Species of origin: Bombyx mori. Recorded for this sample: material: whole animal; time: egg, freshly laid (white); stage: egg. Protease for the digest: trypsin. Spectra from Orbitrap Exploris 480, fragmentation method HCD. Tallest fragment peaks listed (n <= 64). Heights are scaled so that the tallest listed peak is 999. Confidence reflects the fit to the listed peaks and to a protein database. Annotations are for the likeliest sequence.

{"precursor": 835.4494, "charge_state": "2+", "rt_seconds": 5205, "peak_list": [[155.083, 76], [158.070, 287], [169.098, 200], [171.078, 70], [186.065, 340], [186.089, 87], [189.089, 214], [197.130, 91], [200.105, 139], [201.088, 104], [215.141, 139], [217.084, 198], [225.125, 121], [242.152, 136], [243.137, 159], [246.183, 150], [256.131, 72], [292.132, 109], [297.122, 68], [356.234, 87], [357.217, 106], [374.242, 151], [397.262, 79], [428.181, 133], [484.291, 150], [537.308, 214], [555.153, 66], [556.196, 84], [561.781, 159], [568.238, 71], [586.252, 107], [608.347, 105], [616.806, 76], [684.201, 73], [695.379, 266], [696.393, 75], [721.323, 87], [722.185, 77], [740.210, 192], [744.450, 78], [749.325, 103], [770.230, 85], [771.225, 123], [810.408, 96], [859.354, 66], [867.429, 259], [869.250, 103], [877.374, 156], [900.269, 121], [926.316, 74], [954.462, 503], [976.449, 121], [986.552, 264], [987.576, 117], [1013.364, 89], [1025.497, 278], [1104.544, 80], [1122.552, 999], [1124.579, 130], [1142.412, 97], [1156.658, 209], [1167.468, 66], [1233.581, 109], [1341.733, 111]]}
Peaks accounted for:
- y9, 986.55
- y11, 1156.66
- y4, 484.29
- b3, 200.11
- y13, 1341.73
- y3, 397.26
- y6, 744.45
Proposed peptide: GAAEGQGLGNAFLSHIK
Est. probability: 0.85
Runners-up: none found
PTMs: none
Elemental formula: C73H116N22O23
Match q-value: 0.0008
Precursor neutral mass: 1668.884 Da